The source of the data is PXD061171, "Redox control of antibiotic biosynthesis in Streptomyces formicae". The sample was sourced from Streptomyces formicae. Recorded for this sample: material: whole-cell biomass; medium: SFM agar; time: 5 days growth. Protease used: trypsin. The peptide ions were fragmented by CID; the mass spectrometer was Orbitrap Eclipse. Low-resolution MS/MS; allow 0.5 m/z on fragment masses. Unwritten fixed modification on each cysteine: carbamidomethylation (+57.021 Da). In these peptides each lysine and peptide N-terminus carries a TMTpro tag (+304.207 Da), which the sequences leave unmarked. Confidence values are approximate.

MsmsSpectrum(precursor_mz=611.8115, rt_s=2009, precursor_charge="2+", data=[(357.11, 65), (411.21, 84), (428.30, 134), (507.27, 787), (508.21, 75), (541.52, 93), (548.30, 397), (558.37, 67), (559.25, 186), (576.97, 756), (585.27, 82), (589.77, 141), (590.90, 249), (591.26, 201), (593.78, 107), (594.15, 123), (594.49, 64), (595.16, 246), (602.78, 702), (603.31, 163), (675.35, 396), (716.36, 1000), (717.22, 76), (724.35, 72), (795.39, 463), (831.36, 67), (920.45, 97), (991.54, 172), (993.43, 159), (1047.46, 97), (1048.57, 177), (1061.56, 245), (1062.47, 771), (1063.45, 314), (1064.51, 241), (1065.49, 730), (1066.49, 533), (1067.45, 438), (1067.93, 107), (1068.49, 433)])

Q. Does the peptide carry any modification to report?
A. No reportable modification.

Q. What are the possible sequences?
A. SDCGAPVGR (prob. 99%)

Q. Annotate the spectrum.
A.
y4-NH3 411.21
y4 428.30
b2 507.27
b2 isotope 508.21
p-H2O++ 602.78
y7 716.36
y7 isotope 717.22
b4 724.35
b5 795.39
y8 831.36
b7 991.54
b8 1048.57

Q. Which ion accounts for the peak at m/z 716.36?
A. mz=716.36; ion=y7; description=the last 7 residues (CGAPVGR), charge 1+

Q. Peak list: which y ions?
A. y4, y7 and y8.

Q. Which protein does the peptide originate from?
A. non-specific serine/threonine protein kinase (J4032_30485, A0ABY3WV91), residues 220 to 228; number of other genes with the same peptide: 1.